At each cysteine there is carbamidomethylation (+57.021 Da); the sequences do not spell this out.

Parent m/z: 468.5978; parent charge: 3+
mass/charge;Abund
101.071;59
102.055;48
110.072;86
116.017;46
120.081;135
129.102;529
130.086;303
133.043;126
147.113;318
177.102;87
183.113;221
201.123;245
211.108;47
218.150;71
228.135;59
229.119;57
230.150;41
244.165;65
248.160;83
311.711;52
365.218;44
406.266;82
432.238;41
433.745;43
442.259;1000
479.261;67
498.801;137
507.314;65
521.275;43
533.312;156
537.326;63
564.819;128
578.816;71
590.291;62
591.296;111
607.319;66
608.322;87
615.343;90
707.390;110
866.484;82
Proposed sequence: LRRQLTDLCTK [good, 90%]
PTMs: only the fixed ones | Elemental formula: C58H106N20O18S | Calculated monoisotopic mass: 1402.7715 Da | Precursor mass error: +0.1 ppm | Intensity explained: 61% | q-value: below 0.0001 | From protein: LETM1 domain-containing protein 1 (Letmd1, Q924L1) | Order taken from the database: L1-D7
Identified fragments:
101.07 imm. Q
129.10 y1-H2O
130.09 y1-NH3
133.04 imm. C(cam)
147.11 y1
201.12 internal-DL-CO
229.12 internal-DL
230.15 y2-H2O
248.16 y2
433.75 b7-NH3++
442.26 b7++
498.80 b8++
521.28 y4
537.33 b4-NH3
578.82 b9++
866.48 b7-NH3

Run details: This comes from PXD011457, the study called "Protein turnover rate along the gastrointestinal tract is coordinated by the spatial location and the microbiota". Material from Mus musculus was analysed. Recorded for this sample: fraction: SAX fraction pH 11. Cleaved with trypsin. Peptide fragmentation: HCD.